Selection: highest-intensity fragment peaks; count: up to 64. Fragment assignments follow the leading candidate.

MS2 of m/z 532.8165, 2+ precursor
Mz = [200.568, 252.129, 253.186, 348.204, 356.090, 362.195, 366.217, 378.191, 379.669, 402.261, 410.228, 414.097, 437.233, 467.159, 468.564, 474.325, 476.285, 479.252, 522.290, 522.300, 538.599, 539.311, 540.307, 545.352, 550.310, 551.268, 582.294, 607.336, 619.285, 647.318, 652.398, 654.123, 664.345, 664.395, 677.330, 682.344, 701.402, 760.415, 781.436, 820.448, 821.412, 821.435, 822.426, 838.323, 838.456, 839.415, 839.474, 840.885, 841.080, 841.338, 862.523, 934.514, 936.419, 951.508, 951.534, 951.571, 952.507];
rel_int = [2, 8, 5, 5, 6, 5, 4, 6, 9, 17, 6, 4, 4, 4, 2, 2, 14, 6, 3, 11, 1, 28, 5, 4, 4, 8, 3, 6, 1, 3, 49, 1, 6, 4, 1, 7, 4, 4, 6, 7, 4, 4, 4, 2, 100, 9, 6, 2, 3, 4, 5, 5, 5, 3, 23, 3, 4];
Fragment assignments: y4 at 539.311; y5 +L at 652.398; y6 +E at 781.436; y7 +G at 838.456; y8 +L at 951.534; y8^2+ at 476.285; y4-17 at 522.290; y7-18 at 820.448; y7-17 at 821.435; y8-17 at 934.514; b7-17 at 760.415
Match: LLGELHNLR
Confidence: 0.99
PTMs: none
Calculated monoisotopic mass: 1063.6138 Da
Bonds covered: 5 of 8
Taxon: Mus musculus
Order taken from the database: H6-R9

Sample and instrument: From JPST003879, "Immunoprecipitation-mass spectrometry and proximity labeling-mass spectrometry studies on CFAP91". Origin (species): Mus musculus. The study asks which proteins interact with or lie close to the radial spoke 3 protein CFAP91 in mouse testis and sperm. Testis lysates from wild-type mice and from Cfap91 knockout mice rescued with a CFAP91-BioID2-3xFLAG transgene were immunoprecipitated with anti-FLAG. Sperm from the same genotypes were biotin-labelled and streptavidin pull-downs were analysed by LC-MS/MS. Recorded for this sample: method: nanoLC-MS/MS, timsTOF Pro. Digestion protease: trypsin.